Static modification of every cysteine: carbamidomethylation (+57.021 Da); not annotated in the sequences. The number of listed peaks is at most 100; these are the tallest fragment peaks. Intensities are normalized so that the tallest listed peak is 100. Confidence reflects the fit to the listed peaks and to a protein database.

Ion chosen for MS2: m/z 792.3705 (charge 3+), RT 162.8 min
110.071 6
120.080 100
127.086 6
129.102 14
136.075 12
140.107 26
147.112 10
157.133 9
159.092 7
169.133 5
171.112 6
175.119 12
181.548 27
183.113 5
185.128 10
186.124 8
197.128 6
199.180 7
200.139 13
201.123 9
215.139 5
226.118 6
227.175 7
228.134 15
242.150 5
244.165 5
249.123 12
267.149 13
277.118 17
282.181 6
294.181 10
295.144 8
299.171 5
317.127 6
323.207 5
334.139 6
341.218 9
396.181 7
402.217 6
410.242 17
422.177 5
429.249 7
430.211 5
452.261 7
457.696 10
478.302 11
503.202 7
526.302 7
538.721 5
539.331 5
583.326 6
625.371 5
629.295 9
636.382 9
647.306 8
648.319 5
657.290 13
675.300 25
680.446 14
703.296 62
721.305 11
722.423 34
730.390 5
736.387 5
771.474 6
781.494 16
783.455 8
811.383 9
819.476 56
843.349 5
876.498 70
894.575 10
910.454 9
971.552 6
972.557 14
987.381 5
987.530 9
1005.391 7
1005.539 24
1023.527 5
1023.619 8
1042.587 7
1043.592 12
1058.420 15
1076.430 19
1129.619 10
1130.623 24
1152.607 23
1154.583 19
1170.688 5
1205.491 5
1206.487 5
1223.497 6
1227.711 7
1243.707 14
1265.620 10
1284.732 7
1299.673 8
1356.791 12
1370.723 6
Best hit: LATGSDDNCAAFFEGPPFK[Propionyl]FK - strong
Modifications: propionylation on K19 | Calculated mass: 2374.0940 Da | Precursor error: -1.8 ppm | Share of listed intensity explained: 41% | Bond coverage: 12 of 20 | From protein: WD repeat-containing protein 1 (WDR1, O75083) | Species: Homo sapiens | Measured neutral mass: 2374.090 Da | Residues the ladder does not order: L1-A2, T3-A10
Explained peaks: 120.080 imm(F) | 129.102 y1-H2O | 147.112 y1 | 157.133 a2 | 185.128 b2 | 294.181 y2 | 334.139 internal FEG | 410.242 y6²⁺ | 429.249 internal PFK[Propionyl] | 478.302 y3 | 526.302 internal PPFK[Propionyl] | 625.371 y4 | 722.423 y5 | 819.476 y6 | 876.498 y7 | 987.381 b10-H2O | 987.530 y8-H2O | 1005.391 b10 | 1005.539 y8 | 1058.420 b11-H2O | 1076.430 b11 | 1152.607 y9 | 1205.491 b12-H2O | 1206.487 b12-H2O iso1 | 1223.497 b12 | 1299.673 y10 | 1370.723 y11

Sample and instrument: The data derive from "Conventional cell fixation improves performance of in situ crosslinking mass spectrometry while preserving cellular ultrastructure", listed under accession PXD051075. The study covers Escherichia coli and Homo sapiens. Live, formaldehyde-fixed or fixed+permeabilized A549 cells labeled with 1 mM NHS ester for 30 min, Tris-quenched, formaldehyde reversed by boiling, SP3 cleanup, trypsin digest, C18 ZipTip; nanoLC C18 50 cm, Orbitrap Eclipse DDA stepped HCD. Experimental condition: strain: A549; material: cells; treatment: 4% formaldehyde fixation; dose: 1 mM labeling reagent; time: 30 min labeling; medium: Ham's F-12K with 10% FBS. Protease for the digest: trypsin. These are HCD spectra acquired on Orbitrap Eclipse.